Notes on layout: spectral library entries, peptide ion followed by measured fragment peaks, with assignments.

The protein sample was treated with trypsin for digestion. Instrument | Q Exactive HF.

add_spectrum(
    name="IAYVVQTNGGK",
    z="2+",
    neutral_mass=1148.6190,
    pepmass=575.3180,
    masses=[110.071, 129.102, 136.075, 147.112, 157.133, 169.132, 175.118, 183.149, 185.128, 192.068, 207.111, 210.076, 224.041, 228.133, 235.106, 235.143, 261.156, 263.137, 303.169, 334.174, 348.191, 375.198, 459.219, 476.245, 517.786, 518.289, 545.300, 586.292, 587.278, 588.272, 604.303, 644.367, 686.349, 703.372, 802.441, 838.452, 948.472, 965.500, 1036.543, 1037.531],
    heights=[80, 186, 1000, 56, 382, 40, 109, 39, 365, 123, 86, 125, 49, 44, 78, 383, 82, 160, 87, 59, 272, 153, 49, 310, 75, 95, 45, 78, 222, 38, 232, 50, 46, 771, 287, 86, 43, 270, 150, 65],
    ann=["", "y_1-H2O+", "imm. Y", "y_1+", "a_2+", "", "", "", "b_2+", "", "internal AY-CO", "", "", "internal VQ", "internal AY", "internal YV-CO", "y_3+", "internal YV", "", "internal AYV", "b_3+", "y_4+", "y_5-NH3+", "y_5+", "", "", "", "y_6-H2O+", "y_6-NH3+", "", "y_6+", "", "y_7-NH3+", "y_7+", "y_8+", "", "y_9-NH3+", "y_9+", "y_10+", ""]
)
Est. probability: 0.99

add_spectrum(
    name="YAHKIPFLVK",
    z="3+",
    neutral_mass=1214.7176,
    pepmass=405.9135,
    masses=[110.071, 119.049, 120.080, 129.102, 130.086, 136.075, 147.112, 175.118, 199.180, 207.112, 209.103, 209.739, 209.764, 217.132, 219.148, 244.164, 245.127, 246.181, 247.143, 261.159, 266.160, 268.164, 293.178, 302.195, 337.198, 358.211, 359.264, 372.166, 376.163, 393.190, 450.282, 492.257, 500.259, 506.331, 545.325, 563.295, 586.366, 603.384, 613.341, 710.365],
    heights=[322, 82, 826, 476, 281, 1000, 383, 149, 60, 197, 183, 72, 76, 173, 457, 110, 313, 191, 141, 71, 161, 85, 114, 157, 74, 268, 113, 160, 85, 112, 92, 174, 85, 137, 64, 732, 81, 248, 93, 226],
    ann=["imm. H", "", "imm. F", "y_1-H2O+", "y_1-NH3+", "imm. Y", "y_1+", "", "", "a_2+", "internal AH", "", "", "internal PF-CO", "", "", "internal PF", "y_2+", "", "internal FL", "internal HK", "", "", "y_5++", "internal AHK", "internal IPF", "y_3+", "b_3+", "", "", "internal AHKI", "", "b_4+", "y_4+", "", "", "", "y_5+", "b_5+", ""]
)
Est. probability: 0.99

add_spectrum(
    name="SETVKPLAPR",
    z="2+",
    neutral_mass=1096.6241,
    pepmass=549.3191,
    masses=[101.071, 110.071, 129.102, 136.076, 157.133, 173.128, 175.119, 185.128, 189.086, 200.102, 217.081, 228.170, 239.093, 255.144, 271.140, 272.172, 282.145, 299.171, 300.118, 313.186, 318.129, 341.221, 371.193, 384.223, 399.186, 417.220, 441.285, 449.230, 540.309, 546.262, 553.345, 617.298, 681.440, 716.367, 780.509, 787.404, 881.554, 898.440, 915.464, 986.497],
    heights=[212, 110, 394, 51, 110, 77, 120, 110, 130, 124, 247, 57, 65, 62, 63, 53, 57, 50, 258, 176, 258, 68, 68, 102, 95, 260, 69, 203, 52, 180, 1000, 637, 328, 421, 141, 481, 138, 70, 136, 69],
    ann=["", "", "", "", "", "", "y_1+", "", "a_2+", "", "b_2+", "internal VK", "", "y_2-NH3+", "", "y_2+", "", "", "b_3-H2O+", "", "b_3+", "y_6++", "", "", "b_4-H2O+", "", "y_8++", "", "p-H2O++", "", "y_5+", "", "y_6+", "", "y_7+", "", "y_8+", "", "", ""]
)
Est. probability: 0.99

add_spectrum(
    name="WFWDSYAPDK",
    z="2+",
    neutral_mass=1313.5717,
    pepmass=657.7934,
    masses=[103.021, 104.016, 120.080, 122.081, 129.102, 130.065, 132.081, 136.076, 147.112, 159.091, 159.113, 170.060, 175.118, 178.053, 192.068, 210.025, 213.086, 224.040, 234.127, 244.110, 261.137, 262.140, 280.047, 289.132, 306.159, 317.129, 334.154, 341.177, 359.191, 366.127, 430.229, 437.165, 469.205, 475.209, 566.362, 680.319, 795.350, 802.440, 981.422, 1128.501],
    heights=[194, 81, 478, 121, 205, 222, 170, 103, 221, 848, 134, 180, 93, 168, 235, 147, 87, 1000, 350, 93, 130, 141, 245, 556, 570, 121, 107, 83, 965, 80, 320, 96, 96, 84, 135, 265, 263, 188, 379, 102],
    ann=["", "", "imm. F", "", "y_1-H2O+", "", "", "imm. Y", "y_1+", "imm. W", "", "", "", "", "", "", "internal PD", "", "", "", "", "y_2+", "", "", "a_2+", "", "b_2+", "y_3-H2O+", "y_3+", "internal DSY", "y_4+", "internal DSYA", "", "", "", "y_6+", "y_7+", "", "y_8+", "y_9+"]
)
Est. probability: 0.99